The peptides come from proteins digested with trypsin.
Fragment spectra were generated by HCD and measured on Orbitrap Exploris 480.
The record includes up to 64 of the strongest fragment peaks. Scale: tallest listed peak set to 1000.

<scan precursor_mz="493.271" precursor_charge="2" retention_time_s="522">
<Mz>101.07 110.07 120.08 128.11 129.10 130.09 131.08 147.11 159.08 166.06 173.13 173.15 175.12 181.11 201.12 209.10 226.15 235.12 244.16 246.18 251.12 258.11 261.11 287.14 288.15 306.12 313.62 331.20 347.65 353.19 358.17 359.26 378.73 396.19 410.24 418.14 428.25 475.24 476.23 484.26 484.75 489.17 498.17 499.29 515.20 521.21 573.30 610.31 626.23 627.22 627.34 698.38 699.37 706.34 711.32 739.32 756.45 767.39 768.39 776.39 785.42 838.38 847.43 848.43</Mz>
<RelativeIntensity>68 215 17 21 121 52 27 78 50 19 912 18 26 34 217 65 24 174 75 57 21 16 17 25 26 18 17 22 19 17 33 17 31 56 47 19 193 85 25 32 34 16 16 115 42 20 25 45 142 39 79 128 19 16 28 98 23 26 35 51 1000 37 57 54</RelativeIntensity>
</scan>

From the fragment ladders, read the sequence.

A precursor at m/z 493.271 with charge 2+ means a neutral mass of 984.527 Da.

The y-ion series, read from the C-terminus, with a start of 19.018 (water plus a proton):
y1 147.11: +128.09 = K
y2 244.16: +97.05 = P
y3 331.20: +87.04 = S
y4 428.25: +97.05 = P
y5 499.29: +71.04 = A
y6 627.34: +128.05 = Q
y7 698.38: +71.04 = A
y8 785.42: +87.04 = S
Gap from the last y ion to MH+: 200.11 = possibly L/I + S, or T + V (order not shown)

Take a proton (1.007) as the start and read the b series from the N-terminus:
b2 201.12: +200.11 = possibly L/I + S, or T + V (order not shown)
b3 288.15: +87.03 = S

Combined: <200.11>SAQAPSPK. These steps give only the mass of each gap.

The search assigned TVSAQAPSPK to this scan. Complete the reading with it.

Gap 200.11 -> TV (200.116)
The whole peptide comes to 984.524 Da, against 984.527 measured.

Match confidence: very strong
Fragment ions:
147.11: y1
244.16: y2
331.20: y3
428.25: y4
499.29: y5
627.34: y6
698.38: y7
785.42: y8
201.12: b2
288.15: b3
129.10: y1-18
130.09: y1-17
226.15: y2-18
410.24: y4-18
610.31: y6-17
768.39: y8-17
173.13: a2
484.26: prec-18^2+
484.75: prec-17^2+
131.08: int(SA-28)
159.08: int(SA)
287.14: int(SAQ)
101.07: imm Q